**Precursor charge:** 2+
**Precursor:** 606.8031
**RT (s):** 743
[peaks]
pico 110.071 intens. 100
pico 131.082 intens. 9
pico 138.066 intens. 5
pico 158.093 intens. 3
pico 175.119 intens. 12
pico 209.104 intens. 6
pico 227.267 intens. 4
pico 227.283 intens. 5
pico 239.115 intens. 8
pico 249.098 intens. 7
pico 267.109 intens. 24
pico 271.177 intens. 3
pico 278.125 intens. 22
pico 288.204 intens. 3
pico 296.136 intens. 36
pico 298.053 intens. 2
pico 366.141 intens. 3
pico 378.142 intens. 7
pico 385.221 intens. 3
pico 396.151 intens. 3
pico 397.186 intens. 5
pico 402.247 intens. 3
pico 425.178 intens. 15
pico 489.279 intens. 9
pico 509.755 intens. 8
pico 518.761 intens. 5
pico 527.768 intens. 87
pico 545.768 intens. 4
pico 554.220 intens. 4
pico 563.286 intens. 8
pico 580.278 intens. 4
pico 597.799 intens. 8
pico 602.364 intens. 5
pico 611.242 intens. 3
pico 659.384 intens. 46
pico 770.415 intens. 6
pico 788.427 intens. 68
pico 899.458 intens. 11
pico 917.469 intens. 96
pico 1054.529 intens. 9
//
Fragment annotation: y1 +R = 175.119 | y2 +L = 288.204 | y3 +N = 402.247 | y4 +S = 489.279 | y5 +L = 602.364 | y6 +G = 659.384 | y7 +E = 788.427 | y8 +E = 917.469 | y9 +H = 1054.529 | y9^2 = 527.768 | y10^2 +A = 563.286 | b3 +SAH = 296.136 | b4 +E = 425.178 | b5 +E = 554.220 | b6 +G = 611.242 | y1-17 = 158.093 | y2-17 = 271.177 | y3-17 = 385.221 | y7-18 = 770.415 | y8-18 = 899.458 | y9-18^2 = 518.761 | b3-18 = 278.125 | a2 = 131.082 | a4 = 397.186 | parent-18^2 = 597.799 | internal AH = 209.104 | internal HE-28 = 239.115 | internal HE-18 = 249.098 | internal HE = 267.109 | internal HEE-18 = 378.142 | internal HEE = 396.151 | immonium H = 110.071
Putative peptide: SAHEEGLSNLR (99%)
Backbone bonds with an ion: 10 of 10
Observed mass: 1211.592 Da
Residues the ladder does not order: none

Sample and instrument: The proteins underwent trypsin digestion. The fragmentation method was HCD.